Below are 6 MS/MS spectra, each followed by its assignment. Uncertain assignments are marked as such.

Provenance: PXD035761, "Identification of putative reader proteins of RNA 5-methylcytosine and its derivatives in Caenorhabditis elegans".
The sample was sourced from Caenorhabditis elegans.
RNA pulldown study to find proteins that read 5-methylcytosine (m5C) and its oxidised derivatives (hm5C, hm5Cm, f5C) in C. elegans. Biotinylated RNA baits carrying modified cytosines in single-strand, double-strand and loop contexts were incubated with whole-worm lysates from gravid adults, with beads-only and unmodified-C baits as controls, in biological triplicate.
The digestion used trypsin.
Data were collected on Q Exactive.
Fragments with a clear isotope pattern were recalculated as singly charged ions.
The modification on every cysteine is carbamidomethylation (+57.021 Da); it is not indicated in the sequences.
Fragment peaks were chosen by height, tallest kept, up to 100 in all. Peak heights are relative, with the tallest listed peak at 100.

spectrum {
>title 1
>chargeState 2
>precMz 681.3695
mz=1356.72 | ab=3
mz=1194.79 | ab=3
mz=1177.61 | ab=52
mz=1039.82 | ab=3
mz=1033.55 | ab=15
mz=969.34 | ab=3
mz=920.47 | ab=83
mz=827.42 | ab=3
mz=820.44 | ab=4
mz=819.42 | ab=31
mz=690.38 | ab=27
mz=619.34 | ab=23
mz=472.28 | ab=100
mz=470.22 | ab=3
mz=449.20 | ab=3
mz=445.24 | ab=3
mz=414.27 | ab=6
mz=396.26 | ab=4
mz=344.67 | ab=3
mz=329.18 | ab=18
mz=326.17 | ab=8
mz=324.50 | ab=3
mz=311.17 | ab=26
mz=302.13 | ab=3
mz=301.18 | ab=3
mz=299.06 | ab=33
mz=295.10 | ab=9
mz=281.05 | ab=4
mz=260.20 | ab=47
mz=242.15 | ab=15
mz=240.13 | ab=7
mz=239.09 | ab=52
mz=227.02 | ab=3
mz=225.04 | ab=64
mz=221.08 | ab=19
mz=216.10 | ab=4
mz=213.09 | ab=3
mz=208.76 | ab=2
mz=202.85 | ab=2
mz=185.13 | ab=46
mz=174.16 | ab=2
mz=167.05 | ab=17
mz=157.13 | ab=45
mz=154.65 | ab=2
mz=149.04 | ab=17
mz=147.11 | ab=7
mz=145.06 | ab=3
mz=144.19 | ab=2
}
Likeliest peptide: LAGSLTEAFPDLK
Conf.: almost certain
Intensity explained: 67%; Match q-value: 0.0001; Precursor neutral mass: 1360.724 Da
Interpreted peaks: 472.28 -> y4; 920.47 -> y8; 1177.61 -> y11; 260.20 -> y2; 185.13 -> b2; 157.13 -> a2; 819.42 -> y7; 690.38 -> y6; 311.17 -> b4-H2O; 619.34 -> y5; 329.18 -> b4; 1033.55 -> y9; 242.15 -> b3; 326.17 -> internal PDL; 147.11 -> y1; 216.10 -> internal AGS; 302.13 -> internal TEA; 301.18 -> a4; 449.20 -> internal TEAF; 213.09 -> internal PD; 145.06 -> internal GS

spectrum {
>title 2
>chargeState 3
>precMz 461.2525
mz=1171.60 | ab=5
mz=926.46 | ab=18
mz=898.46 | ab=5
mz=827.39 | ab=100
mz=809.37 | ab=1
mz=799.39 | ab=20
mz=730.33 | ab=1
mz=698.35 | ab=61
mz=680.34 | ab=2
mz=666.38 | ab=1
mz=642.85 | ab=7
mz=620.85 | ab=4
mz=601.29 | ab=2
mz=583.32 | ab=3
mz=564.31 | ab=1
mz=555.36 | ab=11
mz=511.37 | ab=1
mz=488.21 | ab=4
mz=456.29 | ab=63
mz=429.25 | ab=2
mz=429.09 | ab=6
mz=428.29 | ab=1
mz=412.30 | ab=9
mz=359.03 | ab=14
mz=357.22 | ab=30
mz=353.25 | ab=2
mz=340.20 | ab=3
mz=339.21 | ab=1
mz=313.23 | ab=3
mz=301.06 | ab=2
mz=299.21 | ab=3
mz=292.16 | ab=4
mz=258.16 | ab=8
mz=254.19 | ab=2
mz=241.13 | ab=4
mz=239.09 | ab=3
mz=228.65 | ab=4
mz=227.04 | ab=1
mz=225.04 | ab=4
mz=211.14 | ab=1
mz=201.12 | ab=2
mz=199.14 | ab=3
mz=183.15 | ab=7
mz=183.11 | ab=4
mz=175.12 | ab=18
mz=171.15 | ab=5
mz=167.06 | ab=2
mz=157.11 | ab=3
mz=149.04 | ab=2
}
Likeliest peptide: RISVEQLHPM[+15.9949]R
Conf.: about even
Precursor neutral mass: 1380.736 Da
Interpreted peaks: 456.29 -> b4; 357.22 -> b3; 175.12 -> y1; 926.46 -> y7; 258.16 -> y2-CH4SO; 228.65 -> b4^2; 157.11 -> y1-H2O; 340.20 -> b3-NH3; 339.21 -> b3-H2O

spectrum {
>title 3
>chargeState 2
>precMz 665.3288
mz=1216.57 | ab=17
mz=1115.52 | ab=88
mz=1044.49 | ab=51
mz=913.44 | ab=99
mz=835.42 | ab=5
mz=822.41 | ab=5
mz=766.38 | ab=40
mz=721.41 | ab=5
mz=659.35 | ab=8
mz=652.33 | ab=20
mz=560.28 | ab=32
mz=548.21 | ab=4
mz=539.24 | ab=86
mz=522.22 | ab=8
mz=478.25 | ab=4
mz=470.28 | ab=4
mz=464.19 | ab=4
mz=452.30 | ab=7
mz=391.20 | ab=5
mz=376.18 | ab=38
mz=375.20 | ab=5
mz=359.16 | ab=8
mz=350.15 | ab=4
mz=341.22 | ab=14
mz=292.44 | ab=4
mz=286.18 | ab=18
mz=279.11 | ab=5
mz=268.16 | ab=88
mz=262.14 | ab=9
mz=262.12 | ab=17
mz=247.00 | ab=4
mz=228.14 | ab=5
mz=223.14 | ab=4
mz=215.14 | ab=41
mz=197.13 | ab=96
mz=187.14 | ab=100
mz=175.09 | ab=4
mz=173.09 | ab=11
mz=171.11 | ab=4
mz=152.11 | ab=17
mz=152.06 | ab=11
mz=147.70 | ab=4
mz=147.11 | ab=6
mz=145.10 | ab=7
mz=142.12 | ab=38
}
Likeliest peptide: LTAMFNIYNDK
Conf.: almost certain
Intensity explained: 83%; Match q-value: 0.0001; Precursor neutral mass: 1328.643 Da
Interpreted peaks: 187.14 -> a2; 913.44 -> y7; 197.13 -> b2-H2O; 268.16 -> b3-H2O; 1115.52 -> y9; 539.24 -> y4; 1044.49 -> y8; 215.14 -> b2; 766.38 -> y6; 376.18 -> y3; 652.33 -> y5; 286.18 -> b3; 1216.57 -> y10; 262.12 -> internal FN; 173.09 -> internal TA; 262.14 -> y2; 359.16 -> y3-NH3; 522.22 -> y4-NH3; 145.10 -> internal TA-CO; 147.11 -> y1; 375.20 -> internal FNI; 391.20 -> internal NIY; 228.14 -> internal NI; 279.11 -> internal MF; 350.15 -> internal AMF

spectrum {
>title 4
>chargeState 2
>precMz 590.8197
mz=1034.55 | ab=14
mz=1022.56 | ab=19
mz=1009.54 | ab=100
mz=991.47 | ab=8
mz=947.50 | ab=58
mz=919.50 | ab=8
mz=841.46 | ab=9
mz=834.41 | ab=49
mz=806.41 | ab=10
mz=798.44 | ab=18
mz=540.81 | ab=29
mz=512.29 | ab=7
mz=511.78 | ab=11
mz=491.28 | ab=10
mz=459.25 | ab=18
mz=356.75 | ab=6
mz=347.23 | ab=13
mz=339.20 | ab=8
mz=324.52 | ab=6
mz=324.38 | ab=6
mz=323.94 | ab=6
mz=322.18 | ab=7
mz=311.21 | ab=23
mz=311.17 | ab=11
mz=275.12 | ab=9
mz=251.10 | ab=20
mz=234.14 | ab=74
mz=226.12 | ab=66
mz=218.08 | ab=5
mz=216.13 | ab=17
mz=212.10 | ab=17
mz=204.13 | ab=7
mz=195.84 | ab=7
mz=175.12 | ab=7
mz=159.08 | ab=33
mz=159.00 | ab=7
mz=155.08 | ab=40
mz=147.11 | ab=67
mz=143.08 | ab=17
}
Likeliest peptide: SASADRFVLSK
Conf.: highly likely
Intensity explained: 42%; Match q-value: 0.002; Precursor neutral mass: 1179.625 Da
Interpreted peaks: 234.14 -> y2; 147.11 -> y1; 947.50 -> b9; 834.41 -> b8; 159.08 -> b2; 1022.56 -> y9; 216.13 -> y2-H2O; 347.23 -> y3; 511.78 -> y9^2; 806.41 -> a8; 919.50 -> a9

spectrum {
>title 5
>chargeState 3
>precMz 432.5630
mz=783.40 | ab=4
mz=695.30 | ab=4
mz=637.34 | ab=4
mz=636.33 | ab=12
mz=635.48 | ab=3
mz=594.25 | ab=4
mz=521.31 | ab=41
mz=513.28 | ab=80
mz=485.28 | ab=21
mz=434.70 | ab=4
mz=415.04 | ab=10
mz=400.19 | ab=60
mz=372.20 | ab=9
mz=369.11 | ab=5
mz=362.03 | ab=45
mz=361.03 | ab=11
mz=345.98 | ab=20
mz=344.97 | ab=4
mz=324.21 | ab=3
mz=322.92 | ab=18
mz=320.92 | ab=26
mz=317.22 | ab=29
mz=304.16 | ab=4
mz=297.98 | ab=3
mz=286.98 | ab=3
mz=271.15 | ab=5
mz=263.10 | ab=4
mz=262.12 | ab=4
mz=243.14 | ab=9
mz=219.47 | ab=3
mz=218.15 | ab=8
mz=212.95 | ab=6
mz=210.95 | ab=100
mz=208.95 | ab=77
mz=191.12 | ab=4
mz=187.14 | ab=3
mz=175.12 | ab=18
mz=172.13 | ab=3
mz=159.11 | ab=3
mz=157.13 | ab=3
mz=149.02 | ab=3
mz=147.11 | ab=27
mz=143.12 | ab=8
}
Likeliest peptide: NREIFDGFGLK
Conf.: almost certain
Intensity explained: 41%; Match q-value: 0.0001; Precursor neutral mass: 1294.667 Da
Interpreted peaks: 513.28 -> b4; 400.19 -> b3; 521.31 -> y5; 317.22 -> y3; 147.11 -> y1; 485.28 -> a4; 636.33 -> y6; 372.20 -> a3; 271.15 -> b2; 783.40 -> y7; 262.12 -> internal GFG; 159.11 -> y3^2

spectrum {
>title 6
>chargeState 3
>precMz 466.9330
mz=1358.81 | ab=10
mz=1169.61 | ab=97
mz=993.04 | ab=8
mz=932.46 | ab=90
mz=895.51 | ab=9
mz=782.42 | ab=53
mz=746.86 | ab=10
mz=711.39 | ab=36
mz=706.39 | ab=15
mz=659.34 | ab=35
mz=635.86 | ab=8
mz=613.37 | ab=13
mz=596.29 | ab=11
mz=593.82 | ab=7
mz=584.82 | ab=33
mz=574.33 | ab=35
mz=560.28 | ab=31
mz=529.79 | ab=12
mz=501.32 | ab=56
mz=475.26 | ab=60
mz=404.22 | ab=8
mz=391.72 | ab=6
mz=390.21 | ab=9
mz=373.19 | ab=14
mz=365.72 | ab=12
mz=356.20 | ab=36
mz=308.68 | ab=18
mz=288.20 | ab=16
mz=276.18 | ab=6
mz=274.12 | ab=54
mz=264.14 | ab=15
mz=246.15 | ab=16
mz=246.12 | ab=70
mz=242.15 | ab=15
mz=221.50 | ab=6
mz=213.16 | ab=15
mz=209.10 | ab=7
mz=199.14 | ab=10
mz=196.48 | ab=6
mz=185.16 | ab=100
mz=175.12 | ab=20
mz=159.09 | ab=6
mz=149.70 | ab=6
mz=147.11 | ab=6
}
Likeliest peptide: VIQYLAHVAGATR
Conf.: almost certain
Intensity explained: 50%; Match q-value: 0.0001; Precursor neutral mass: 1397.777 Da
Interpreted peaks: 185.16 -> a2; 1169.61 -> y11-NH3; 475.26 -> y5; 782.42 -> y8; 711.39 -> y7; 356.20 -> y7^2; 574.33 -> y6; 584.82 -> y11-H2O^2; 175.12 -> y1; 213.16 -> b2; 242.15 -> internal IQ; 529.79 -> y10^2; 895.51 -> y9; 404.22 -> y4; 593.82 -> y11^2; 209.10 -> internal AH; 391.72 -> y8^2